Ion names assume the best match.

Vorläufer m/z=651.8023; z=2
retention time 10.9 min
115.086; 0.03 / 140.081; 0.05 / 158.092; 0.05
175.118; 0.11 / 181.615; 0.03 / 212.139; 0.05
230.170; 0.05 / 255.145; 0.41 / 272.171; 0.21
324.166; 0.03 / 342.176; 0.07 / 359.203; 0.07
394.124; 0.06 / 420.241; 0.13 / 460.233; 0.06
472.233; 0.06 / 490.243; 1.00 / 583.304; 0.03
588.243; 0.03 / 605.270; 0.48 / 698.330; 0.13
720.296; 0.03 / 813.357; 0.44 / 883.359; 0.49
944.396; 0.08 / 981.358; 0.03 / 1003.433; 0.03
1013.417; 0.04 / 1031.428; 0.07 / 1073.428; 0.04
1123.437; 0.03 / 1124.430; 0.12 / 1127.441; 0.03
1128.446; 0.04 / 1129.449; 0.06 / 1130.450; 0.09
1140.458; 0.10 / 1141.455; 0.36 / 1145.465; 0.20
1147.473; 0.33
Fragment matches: 175.118: y_1 +R, 272.171: y_2 +P, 359.203: y_3 +S, 490.243: y_4 +M, 605.270: y_5 +D, 720.296: y_6 +D, 883.359: y_7 +Y, 420.241: b_1 +[+304.2071]-D, 583.304: b_2 +Y, 698.330: b_3 +D, 813.357: b_4 +D, 944.396: b_5 +M, 1031.428: b_6 +S, 158.092: y_1-NH3, 255.145: y_2-NH3, 342.176: y_3-NH3, 472.233: y_4-H2O, 588.243: y_5-NH3, 1013.417: b_6-H2O, 1003.433: a_6, 394.124: internal-YDD
Proposed peptide: [+304.2071]-DYDDMSPR
Match confidence: very high, 99%
Mods: a TMTpro tag on the N-terminus | Formula: C48[13C]7H84N12[15N]2O20S | Error: +1.4 ppm | Share of listed intensity explained: 70% | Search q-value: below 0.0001 | Precursor neutral mass: 1301.590 Da | Order taken from the database: none

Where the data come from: The sample comes from Homo sapiens. Recorded for this sample: strain: RPE1; material: cells; tmt mix: wild type and Cdh1 mutant, barasertib and untreated. Proteins were cut into peptides with trypsin. The mass spectrometer used was Orbitrap Eclipse, with HCD as the fragmentation method.